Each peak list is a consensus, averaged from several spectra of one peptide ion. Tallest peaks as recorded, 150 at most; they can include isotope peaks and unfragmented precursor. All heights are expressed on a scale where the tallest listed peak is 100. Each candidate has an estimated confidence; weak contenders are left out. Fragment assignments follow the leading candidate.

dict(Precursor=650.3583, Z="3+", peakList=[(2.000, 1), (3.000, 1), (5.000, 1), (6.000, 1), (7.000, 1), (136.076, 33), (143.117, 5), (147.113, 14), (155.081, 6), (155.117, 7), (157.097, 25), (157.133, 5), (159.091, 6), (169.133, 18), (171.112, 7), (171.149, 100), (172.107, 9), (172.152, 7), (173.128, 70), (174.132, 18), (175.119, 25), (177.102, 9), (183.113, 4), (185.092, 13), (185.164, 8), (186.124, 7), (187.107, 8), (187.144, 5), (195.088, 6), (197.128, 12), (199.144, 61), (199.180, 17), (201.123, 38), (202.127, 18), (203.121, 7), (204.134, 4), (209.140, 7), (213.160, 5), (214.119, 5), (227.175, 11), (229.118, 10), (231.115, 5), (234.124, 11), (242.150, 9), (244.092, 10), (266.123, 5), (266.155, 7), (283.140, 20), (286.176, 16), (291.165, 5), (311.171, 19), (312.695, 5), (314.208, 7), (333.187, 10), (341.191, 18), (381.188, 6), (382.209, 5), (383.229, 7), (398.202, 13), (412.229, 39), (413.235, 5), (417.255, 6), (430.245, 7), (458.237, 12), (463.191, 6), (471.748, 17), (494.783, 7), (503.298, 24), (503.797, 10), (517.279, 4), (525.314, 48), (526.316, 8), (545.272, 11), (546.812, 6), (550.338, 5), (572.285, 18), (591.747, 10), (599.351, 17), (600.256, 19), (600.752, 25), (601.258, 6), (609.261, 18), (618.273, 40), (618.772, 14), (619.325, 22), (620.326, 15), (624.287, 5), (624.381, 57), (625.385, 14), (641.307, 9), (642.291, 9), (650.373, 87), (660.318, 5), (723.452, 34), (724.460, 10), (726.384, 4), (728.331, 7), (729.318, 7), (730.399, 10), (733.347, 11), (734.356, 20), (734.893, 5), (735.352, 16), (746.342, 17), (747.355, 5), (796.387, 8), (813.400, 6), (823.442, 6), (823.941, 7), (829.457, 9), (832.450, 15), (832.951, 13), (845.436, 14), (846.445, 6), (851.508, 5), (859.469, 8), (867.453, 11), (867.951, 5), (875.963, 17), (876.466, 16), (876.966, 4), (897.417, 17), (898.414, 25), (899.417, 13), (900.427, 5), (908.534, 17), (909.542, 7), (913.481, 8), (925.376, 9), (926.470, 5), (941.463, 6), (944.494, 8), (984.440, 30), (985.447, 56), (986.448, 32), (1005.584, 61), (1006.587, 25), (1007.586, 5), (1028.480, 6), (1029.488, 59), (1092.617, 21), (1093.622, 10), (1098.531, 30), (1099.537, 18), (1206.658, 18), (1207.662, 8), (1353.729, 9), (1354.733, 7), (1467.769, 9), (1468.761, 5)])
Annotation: y1 at 147.113, a2 at 171.149, a2 M+1 at 172.152, b2 at 199.144, IAG internal at 242.150, AGH internal at 266.123, PGQ internal at 283.140, b3 at 286.176, PVN internal at 311.171, y6++ at 312.695, y3 at 341.191, PGQV internal at 382.209, b4 at 383.229, SPVN internal at 398.202, y4 at 412.229, y4 M+1 at 413.235, PVNF internal at 458.237, NFNS internal at 463.191, y10-NH3++ at 494.783, y10++ at 503.298, y10++ M+1 at 503.797, y5 at 525.314, y5 M+1 at 526.316, y11++ at 546.812, PVNFN internal at 572.285, y6 at 624.381, y6 M+1 at 625.385, y7 at 723.452, y7 M+1 at 724.460, b7-NH3 at 726.384, y16-H2O++ at 823.442, y16-H2O++ M+1 at 823.941, y16++ at 832.450, y16++ M+1 at 832.951, y8 at 851.508, y17-NH3++ at 867.453, y17-NH3++ M+1 at 867.951, y17++ at 875.963, y17++ M+1 at 876.466, y17++ M+2 at 876.966, y9 at 908.534, y9 M+1 at 909.542, b9-H2O at 926.470, y10 at 1005.584, y10 M+1 at 1006.587, y10 M+2 at 1007.586, y11 at 1092.617, y11 M+1 at 1093.622, y12 at 1206.658, y12 M+1 at 1207.662, y13 at 1353.729, y13 M+1 at 1354.733, y14 at 1467.769, y14 M+1 at 1468.761
Peptide call: VVSPVNFNSPGQVVIAGHK
How sure: 0.99
PTMs: none | Monoisotopic mass: 1948.0530 Da | Share of listed intensity explained: 41% | Taxon: Escherichia coli | Stretches of unproven order: G17-H18

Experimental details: The sample was taken from Escherichia coli. These are HCD spectra.